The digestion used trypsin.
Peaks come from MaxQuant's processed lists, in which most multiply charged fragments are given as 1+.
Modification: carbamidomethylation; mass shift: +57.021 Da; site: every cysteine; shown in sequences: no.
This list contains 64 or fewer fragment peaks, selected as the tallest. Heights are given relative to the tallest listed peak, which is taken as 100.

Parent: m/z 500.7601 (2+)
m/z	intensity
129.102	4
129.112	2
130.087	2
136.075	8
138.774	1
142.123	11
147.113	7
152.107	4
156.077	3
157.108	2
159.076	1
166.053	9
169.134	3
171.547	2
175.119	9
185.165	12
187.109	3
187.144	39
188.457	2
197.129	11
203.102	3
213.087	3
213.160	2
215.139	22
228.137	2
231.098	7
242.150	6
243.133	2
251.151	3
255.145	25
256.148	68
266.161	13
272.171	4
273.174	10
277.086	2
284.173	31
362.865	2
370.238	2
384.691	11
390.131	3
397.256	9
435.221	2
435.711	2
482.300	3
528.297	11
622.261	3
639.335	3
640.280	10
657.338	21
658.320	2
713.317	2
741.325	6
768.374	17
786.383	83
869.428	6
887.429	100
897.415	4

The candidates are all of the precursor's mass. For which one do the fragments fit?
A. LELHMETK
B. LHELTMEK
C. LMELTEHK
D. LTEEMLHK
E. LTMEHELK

LTEEMLHK, option D.

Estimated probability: 0.99
Explained peaks: 147.113 y1 +K, 284.173 y2 +H, 397.256 y3 +L, 528.297 y4 +M, 657.338 y5 +E, 786.383 y6 +E, 887.429 y7 +T, 215.139 b2 +LT, 129.102 y1-H2O, 130.087 y1-NH3, 266.161 y2-H2O, 639.335 y5-H2O, 768.374 y6-H2O, 384.691 y6-H2O++, 197.129 b2-H2O, 187.144 a2, 203.102 internal-TE-CO, 213.087 internal-TE-H2O, 231.098 internal-TE, 251.151 internal-LH, 390.131 internal-EEM